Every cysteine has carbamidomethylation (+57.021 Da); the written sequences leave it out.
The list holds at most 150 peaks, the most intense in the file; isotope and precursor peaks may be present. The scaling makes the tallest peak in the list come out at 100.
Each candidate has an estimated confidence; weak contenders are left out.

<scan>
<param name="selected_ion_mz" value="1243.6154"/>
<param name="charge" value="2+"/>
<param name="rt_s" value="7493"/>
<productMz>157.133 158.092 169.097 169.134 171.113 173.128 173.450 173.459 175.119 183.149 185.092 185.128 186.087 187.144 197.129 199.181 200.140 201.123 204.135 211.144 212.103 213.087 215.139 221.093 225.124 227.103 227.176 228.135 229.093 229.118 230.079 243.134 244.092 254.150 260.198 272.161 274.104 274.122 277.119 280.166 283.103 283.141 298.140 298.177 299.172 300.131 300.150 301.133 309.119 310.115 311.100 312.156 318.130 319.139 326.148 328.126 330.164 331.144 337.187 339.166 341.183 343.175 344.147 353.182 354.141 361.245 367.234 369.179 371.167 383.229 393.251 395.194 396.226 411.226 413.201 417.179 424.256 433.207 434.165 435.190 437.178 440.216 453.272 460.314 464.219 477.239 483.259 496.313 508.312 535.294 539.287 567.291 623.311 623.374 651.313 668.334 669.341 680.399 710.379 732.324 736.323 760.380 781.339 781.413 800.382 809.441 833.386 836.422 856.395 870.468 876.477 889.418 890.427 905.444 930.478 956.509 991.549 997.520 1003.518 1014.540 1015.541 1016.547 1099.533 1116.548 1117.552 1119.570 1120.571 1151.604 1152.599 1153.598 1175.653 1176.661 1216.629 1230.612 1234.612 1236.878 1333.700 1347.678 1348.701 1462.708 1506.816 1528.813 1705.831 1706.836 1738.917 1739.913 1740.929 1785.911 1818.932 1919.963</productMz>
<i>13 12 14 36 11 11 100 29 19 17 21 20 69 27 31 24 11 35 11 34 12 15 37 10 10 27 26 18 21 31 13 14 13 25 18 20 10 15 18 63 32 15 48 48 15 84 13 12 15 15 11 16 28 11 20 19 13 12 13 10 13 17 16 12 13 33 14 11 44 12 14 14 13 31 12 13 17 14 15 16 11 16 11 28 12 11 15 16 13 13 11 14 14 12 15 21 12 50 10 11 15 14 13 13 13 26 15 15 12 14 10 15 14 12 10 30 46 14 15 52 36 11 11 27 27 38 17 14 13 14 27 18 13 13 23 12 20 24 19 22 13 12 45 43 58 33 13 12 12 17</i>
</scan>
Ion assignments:
- 300.131: b3
- 186.087: b2
- 280.166: int PVT-H2O
- 680.399: y6
- 298.177: int PVT
- 1705.831: y15
- 371.167: b4
- 1706.836: y15+i
- 1119.570: y9
- 361.245: y3
- 283.103: b3-NH3
- 956.509: y8
- 460.314: y4
- 809.441: y7
- 254.150: int TIG-H2O
- 1347.678: y11
- 1234.612: y10
- 1462.708: y12
- 668.334: b7
- 272.161: int TIG
- 260.198: y2
- 1919.963: y17
- 1120.571: y9+i
- 343.175: a4
- 344.147: int DLD
- 283.141: int NAP
- 651.313: b7-NH3
- 567.291: b6
- 781.413: b8
- 354.141: b4-NH3
- 158.092: a2
- 623.374: y5
- 1818.932: y16
- 669.341: b7+i
- 301.133: b3+i
Candidate: ANNAPVTIGSVDLDYFEGYVTLK
Est. probability: 0.90
Alternatives: none
PTMs: none
Chemical formula: C113H172N26O37
Theoretical neutral mass: 2485.2377 Da
Error: -8.6 ppm
Intensity explained: 32%
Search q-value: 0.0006
From protein: TIGR03545 family protein (HMPREF0397_0789, D5RC54)
Location: 38-60
Observed mass: 2485.216 Da

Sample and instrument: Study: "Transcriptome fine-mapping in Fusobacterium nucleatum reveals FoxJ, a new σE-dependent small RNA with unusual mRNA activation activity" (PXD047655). This sample is of Fusobacterium nucleatum subsp. nucleatum ATCC 23726 origin. Sample details: strain: ATCC 23726; material: cells; genome: NZ_CP028109.1. Proteolysis was carried out with trypsin. Precursors were fragmented using HCD; instrument: Orbitrap Fusion.